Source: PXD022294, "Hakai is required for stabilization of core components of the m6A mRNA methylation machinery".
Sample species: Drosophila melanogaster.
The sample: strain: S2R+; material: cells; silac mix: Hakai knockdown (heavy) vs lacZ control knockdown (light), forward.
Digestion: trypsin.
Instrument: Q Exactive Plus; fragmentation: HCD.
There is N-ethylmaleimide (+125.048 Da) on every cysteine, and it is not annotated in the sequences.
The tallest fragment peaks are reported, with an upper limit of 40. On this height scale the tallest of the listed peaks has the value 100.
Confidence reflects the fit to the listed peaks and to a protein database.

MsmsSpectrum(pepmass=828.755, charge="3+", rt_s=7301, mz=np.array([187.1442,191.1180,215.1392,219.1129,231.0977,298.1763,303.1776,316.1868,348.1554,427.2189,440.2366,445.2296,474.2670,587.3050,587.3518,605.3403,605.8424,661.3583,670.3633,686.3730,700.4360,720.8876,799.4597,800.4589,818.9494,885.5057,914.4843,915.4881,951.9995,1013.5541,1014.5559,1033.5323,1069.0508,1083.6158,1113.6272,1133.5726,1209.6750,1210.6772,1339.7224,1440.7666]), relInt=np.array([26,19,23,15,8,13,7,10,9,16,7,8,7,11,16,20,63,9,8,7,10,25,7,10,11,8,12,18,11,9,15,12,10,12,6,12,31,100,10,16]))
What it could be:
* AFEAYNEGLKYDPTNAILLQ[Deamidated]GR (confidence 0.85)
Modified residues: deamidation on Q20; Calculated mass: 2483.2333 Da; Protein's organism: Drosophila melanogaster; Measured neutral mass: 2483.243 Da
Fragment matches:
a2	191.12
b2	219.11
b3	348.16
y4	474.27
y5	587.35
y6	700.44
y17(2+)	952.00
y18(2+)	1033.53
y19(2+)	1069.05
y10	1083.62
y20(2+)	1133.57